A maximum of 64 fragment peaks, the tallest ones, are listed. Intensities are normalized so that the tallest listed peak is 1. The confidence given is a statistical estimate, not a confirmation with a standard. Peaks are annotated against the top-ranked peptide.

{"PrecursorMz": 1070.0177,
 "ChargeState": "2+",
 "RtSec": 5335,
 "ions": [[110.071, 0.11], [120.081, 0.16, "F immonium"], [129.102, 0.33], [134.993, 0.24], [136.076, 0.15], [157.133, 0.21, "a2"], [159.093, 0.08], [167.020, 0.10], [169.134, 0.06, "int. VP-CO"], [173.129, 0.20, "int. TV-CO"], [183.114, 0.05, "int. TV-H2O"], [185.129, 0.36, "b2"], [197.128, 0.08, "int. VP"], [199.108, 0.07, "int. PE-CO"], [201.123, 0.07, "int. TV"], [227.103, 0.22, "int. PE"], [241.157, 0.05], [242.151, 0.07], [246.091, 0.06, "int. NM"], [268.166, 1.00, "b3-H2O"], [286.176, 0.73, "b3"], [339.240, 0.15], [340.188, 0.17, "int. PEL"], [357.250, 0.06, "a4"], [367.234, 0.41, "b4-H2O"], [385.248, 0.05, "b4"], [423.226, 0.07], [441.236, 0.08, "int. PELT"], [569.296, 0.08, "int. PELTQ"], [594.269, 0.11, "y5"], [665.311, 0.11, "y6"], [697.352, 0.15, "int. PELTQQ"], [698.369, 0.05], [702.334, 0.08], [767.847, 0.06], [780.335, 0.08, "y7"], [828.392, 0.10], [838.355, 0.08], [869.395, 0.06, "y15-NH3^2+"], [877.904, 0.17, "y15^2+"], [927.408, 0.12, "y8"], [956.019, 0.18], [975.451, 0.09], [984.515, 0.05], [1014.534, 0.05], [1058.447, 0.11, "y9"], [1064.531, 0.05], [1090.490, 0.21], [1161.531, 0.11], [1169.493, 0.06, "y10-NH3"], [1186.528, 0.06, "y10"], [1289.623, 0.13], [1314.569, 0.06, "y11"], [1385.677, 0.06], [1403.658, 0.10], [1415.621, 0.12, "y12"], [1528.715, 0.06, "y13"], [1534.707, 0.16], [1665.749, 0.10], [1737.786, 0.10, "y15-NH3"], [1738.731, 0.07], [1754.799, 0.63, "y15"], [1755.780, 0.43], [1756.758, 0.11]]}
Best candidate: ALTVPELTQQMFDAKNMMA
Conf.: firm, 99%
Next best: none close
Mods: none; Chemical formula: C92H151N23O29S3; Calculated mass: 2138.0210 Da; Share of listed intensity explained: 63%; Bonds covered: 12 of 18; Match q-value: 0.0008; Order not fixed by the main ion series: A1-L2, P5-E6, K15-A19

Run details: Species in the dataset: Escherichia coli and Homo sapiens. Recorded for this sample: strain: A549; material: cells. No digest: the peptides were measured without adding a protease. The mass spectrometer used was Orbitrap Exploris 480, with HCD as the fragmentation method.